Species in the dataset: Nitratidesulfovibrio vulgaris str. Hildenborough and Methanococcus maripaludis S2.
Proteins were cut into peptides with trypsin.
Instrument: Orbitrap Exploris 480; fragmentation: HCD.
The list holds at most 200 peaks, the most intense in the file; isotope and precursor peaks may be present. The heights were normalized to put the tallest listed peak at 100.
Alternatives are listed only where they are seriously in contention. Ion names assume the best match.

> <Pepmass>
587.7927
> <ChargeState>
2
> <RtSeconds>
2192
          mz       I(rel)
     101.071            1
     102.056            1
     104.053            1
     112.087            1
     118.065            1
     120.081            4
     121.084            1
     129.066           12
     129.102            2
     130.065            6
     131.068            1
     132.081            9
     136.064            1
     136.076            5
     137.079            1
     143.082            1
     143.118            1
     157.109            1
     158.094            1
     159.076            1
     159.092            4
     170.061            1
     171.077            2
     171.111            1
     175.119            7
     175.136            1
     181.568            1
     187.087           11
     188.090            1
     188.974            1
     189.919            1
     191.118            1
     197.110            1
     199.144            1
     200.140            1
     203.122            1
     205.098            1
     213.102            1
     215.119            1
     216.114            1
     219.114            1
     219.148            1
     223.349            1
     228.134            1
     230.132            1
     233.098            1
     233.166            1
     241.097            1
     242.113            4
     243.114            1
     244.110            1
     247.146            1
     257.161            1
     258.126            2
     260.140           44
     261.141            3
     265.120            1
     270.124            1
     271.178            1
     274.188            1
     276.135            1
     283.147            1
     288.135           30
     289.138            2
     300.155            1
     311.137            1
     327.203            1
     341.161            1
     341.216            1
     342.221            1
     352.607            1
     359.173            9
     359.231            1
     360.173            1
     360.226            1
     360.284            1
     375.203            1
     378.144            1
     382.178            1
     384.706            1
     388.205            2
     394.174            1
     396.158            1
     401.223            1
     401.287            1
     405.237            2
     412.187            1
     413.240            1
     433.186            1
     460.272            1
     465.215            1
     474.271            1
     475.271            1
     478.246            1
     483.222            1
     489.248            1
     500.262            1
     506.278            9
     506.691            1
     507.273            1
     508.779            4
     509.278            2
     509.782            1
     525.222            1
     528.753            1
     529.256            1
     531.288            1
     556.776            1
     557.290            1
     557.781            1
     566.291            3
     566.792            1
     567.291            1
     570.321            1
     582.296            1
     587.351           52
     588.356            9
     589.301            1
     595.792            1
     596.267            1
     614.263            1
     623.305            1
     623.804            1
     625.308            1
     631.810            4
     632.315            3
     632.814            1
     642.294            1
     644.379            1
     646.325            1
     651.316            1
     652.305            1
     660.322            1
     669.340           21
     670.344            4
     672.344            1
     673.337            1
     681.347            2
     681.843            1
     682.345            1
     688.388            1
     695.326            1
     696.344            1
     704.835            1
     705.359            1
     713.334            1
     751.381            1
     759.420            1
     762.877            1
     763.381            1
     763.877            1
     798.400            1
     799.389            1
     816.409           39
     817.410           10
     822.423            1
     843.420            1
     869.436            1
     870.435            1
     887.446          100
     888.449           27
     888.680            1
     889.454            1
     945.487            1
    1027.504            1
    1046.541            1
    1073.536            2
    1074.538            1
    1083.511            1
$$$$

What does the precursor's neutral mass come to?
Result 1173.571 Da; calc: (m/z − 1.00728) × 2.

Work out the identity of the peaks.
m/z 175.119: y1 +R
m/z 274.188: y2 +V
m/z 506.278: y4 +TM
m/z 669.340: y5 +Y
m/z 816.409: y6 +F
m/z 887.446: y7 +A
m/z 288.135: b2 +TW
m/z 359.173: b3 +A
m/z 157.109: y1-H2O
m/z 158.094: y1-NH3
m/z 257.161: y2-NH3
m/z 388.205: y3-NH3
m/z 489.248: y4-NH3
m/z 798.400: y6-H2O
m/z 799.389: y6-NH3
m/z 869.436: y7-H2O
m/z 528.753: y8-NH3++
m/z 270.124: b2-H2O
m/z 341.161: b3-H2O
m/z 260.140: a2
m/z 191.118: internal-AF-CO
m/z 219.114: internal-AF
m/z 233.098: internal-TM
m/z 258.126: internal-WA
m/z 265.120: internal-YT
m/z 283.147: internal-FY-CO
m/z 311.137: internal-FY
m/z 382.178: internal-AFY
m/z 396.158: internal-YTM
m/z 412.187: internal-FYT
m/z 483.222: internal-AFYT
m/z 104.053: imm(M)
m/z 112.087: imm(R-NH3)
m/z 120.081: imm(F)
m/z 136.076: imm(Y)
m/z 159.092: imm(W)
m/z 121.084: imm(F) isotope
m/z 137.079: imm(Y) isotope
m/z 261.141: a2 isotope
m/z 289.138: b2 isotope
m/z 360.173: b3 isotope
m/z 529.256: y8-NH3++ isotope
m/z 670.344: y5 isotope
m/z 817.410: y6 isotope
m/z 870.435: y7-H2O isotope
m/z 888.449: y7 isotope
m/z 889.454: y7 2nd isotope

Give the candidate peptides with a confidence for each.
TWAFYTMVR (0.99)

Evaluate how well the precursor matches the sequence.
The theoretical value, m/z 587.7893, yields a relative error of +5.7 ppm.

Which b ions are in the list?
b2 and b3.

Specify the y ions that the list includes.
y1, y2, y4, y5, y6 and y7.

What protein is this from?
Valine--tRNA ligase (valS, Q6LZP0, Methanococcus maripaludis), residues 494 to 502.